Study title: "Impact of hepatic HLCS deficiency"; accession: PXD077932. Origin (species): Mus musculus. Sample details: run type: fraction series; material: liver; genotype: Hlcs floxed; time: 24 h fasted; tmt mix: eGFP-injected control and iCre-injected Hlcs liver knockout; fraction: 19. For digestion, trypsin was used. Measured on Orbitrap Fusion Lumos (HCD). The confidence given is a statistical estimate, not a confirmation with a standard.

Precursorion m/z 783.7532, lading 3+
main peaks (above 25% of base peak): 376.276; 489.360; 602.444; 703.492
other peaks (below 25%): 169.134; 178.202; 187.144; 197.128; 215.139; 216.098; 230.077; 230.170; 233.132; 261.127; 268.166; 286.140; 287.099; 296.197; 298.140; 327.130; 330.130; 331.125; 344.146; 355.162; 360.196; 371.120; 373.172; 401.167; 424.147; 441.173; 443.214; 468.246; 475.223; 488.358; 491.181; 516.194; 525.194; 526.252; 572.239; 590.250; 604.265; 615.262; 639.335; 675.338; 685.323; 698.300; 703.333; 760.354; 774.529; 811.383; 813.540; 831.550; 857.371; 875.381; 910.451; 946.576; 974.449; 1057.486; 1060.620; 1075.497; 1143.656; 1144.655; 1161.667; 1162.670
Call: M(+15.99)LVDDIGDVTITNDGATILK(+229.16) 99%
Elemental formula: C98[13C]4H174N23[15N]O36S | Precursor mass error: +1.3 ppm | Share of listed intensity explained: 89% | Bond coverage: 18 of 19 | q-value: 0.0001 | Protein match: T-complex protein 1 subunit alpha (Tcp1, P11983) | Protein's organism: Mus musculus | Order not shown by the fragments: M1-L2
Ion assignments:
187.144,int. TI-CO
197.128,b2-CH4SO
215.139,int. TI
216.098,int. TN
230.077,int. ND
230.170,cleaved tag
233.132,a2
261.127,b2
286.140,int. DIG
287.099,int. NDG
296.197,b3-CH4SO
330.130,int. VDD
331.125,int. TND
344.146,int. DDI
360.196,b3
373.172,int. GDVT
376.276,y1
401.167,int. DDIG
443.214,int. LVDD
475.223,b4
489.360,y2
526.252,b5-CH4SO
572.239,b5-H2O
590.250,b5
602.444,y3
639.335,b6-CH4SO
675.338,a6
685.323,b6-H2O
703.333,b6
703.492,y4
760.354,b7
774.529,y5
811.383,b8-CH4SO
813.540,y6-H2O
831.550,y6
857.371,b8-H2O
875.381,b8
910.451,b9-CH4SO
946.576,y7
974.449,b9
1057.486,b10-H2O
1060.620,y8
1075.497,b10
1143.656,y9-H2O
1144.655,y9-H2O isotope
1161.667,y9
1162.670,y9 isotope